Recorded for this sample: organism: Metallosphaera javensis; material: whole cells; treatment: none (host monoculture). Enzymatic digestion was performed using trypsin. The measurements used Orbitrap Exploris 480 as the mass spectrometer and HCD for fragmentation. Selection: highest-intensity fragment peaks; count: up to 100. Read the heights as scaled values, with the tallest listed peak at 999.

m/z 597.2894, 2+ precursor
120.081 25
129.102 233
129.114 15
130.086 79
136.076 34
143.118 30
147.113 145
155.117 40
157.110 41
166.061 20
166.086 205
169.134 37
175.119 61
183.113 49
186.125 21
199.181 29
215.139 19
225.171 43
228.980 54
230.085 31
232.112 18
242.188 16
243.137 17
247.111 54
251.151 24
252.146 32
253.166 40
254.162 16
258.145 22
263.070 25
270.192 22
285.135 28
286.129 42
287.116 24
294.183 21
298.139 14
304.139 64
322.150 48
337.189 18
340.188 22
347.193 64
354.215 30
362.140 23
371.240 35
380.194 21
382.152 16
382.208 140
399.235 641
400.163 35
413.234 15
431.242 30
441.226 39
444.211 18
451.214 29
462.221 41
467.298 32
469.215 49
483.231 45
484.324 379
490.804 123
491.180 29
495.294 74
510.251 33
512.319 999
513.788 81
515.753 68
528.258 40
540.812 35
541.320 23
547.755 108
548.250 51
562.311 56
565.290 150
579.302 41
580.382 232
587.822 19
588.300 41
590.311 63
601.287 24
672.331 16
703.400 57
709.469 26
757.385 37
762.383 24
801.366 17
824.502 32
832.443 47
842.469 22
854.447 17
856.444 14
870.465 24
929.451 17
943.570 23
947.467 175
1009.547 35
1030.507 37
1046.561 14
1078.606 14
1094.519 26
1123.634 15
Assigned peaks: 147.113 (y1), 347.193 (y3), 462.221 (y4), 590.311 (y5), 703.400 (y6), 832.443 (y7), 947.467 (y8), 1094.519 (y9), 547.755 (y9 2+), 247.111 (b2), 362.140 (b3), 491.180 (b4), 129.102 (y1-H2O), 130.086 (y1-NH3), 258.145 (y2-H2O), 444.211 (y4-H2O), 929.451 (y8-H2O), 1030.507 (y9-CH4SO), 515.753 (y9-CH4SO 2+), 183.113 (b2-CH4SO), 298.139 (b3-CH4SO), 565.290 (precursor-CH4SO 2+)
Match: VM(ox)DEIKDAEK (prob. 99%)
Theoretical neutral mass: 1192.5646 Da | Explained intensity: 24% | Backbone bonds with an ion: 8 of 9 | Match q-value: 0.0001 | Measured neutral mass: 1192.564 Da | Order not shown by the fragments: A8-E9